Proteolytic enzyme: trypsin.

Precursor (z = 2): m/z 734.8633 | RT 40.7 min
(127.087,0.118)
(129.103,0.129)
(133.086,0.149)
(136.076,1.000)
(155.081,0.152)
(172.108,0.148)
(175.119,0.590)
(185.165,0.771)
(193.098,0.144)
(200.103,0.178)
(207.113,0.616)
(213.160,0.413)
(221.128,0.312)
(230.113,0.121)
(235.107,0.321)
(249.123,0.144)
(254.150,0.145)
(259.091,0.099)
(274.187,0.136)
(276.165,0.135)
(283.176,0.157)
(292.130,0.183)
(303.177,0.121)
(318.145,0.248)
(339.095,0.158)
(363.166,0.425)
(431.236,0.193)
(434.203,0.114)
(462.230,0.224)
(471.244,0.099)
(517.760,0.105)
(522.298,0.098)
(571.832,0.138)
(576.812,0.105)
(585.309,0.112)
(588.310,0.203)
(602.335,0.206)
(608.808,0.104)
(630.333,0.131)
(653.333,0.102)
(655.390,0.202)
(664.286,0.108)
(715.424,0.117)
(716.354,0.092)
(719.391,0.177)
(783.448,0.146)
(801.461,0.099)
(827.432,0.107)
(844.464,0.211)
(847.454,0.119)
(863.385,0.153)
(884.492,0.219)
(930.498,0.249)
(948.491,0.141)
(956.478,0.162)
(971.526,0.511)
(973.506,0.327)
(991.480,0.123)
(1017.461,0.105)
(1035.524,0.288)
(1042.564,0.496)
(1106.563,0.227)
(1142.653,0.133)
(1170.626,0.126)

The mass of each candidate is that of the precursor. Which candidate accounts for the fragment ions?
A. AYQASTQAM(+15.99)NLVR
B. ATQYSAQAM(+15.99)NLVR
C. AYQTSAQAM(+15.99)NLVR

Candidate A: AYQASTQAM(+15.99)NLVR.

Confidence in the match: 0.99
Fragment annotation:
| m/z | ion |
|---|---|
| 136.08 | Y immonium |
| 175.12 | y1 |
| 207.11 | a2 |
| 235.11 | b2 |
| 274.19 | y2 |
| 363.17 | b3 |
| 434.20 | b4 |
| 608.81 | y11-H2O(2+) |
| 655.39 | y6-CH4SO |
| 719.39 | y6 |
| 783.45 | y7-CH4SO |
| 884.49 | y8-CH4SO |
| 948.49 | y8 |
| 971.53 | y9-CH4SO |
| 1035.52 | y9 |
| 1042.56 | y10-CH4SO |
| 1106.56 | y10 |
| 1170.63 | y11-CH4SO |